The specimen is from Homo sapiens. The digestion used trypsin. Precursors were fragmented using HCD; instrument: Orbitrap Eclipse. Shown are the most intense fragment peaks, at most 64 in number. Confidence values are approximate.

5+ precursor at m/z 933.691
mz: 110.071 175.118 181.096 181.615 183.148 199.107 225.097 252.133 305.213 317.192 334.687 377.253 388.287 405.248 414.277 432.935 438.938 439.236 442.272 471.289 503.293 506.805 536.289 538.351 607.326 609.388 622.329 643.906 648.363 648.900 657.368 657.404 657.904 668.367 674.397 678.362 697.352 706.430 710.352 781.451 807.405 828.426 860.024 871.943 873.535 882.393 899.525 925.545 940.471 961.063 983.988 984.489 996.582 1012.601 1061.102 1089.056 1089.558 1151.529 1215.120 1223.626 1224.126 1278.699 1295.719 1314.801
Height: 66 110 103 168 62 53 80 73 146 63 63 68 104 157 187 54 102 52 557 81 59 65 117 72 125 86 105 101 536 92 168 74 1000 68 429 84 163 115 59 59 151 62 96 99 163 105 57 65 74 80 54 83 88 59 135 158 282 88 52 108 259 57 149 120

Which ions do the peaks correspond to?
175.118 y_1 +R, 317.192 y_3 +AA, 674.397 y_6 +PFL, 697.352 y_12 2+, 442.272 b_1 +(+304.21)-H, 668.367 b_3 +PE, 334.687 b_3 2+, 781.451 b_4 +L, 1314.801 b_6 +TK(+304.21), 657.904 b_6 2+, 438.938 b_6 3+, 706.430 b_7 2+ +P, 471.289 b_7 3+, 860.024 b_10 2+ +PPL, 925.545 b_11 2+ +M, 961.063 b_12 2+ +A, 996.582 b_13 2+ +A, 1061.102 b_14 2+ +E, 657.368 y_6-NH3, 1012.601 y_9-H3PO4, 506.805 y_9-H3PO4 2+, 1295.719 y_12-H3PO4, 648.363 y_12-H3PO4 2+, 828.426 y_16-H3PO4 2+, 871.943 y_17-H3PO4 2+, 940.471 y_18-H3PO4 2+, 983.988 y_19-H3PO4 2+, 1089.056 y_21-H3PO4 2+, 1223.626 y_24-H3PO4 2+, 648.900 b_6-H2O 2+, 414.277 a_1, 181.096 internal PT-H2O, 199.107 internal PT, 225.097 internal SH, 405.248 internal PPPL, 439.236 internal PPLM, 536.289 internal PPPLM, 607.326 internal PPPLMA, 873.535 internal PELTK(+304.21), 110.071 imm. H, 305.213 whole tag, 984.489 y_19-H3PO4 2+ isotope, 1089.558 y_21-H3PO4 2+ isotope, 1224.126 y_24-H3PO4 2+ isotope

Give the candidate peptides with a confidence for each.
(+304.21)-HPELTK(+304.21)PPPLMAAEPTAPLSHSASSDPADRLS(+79.97)PFLAAR
P(correct): 99%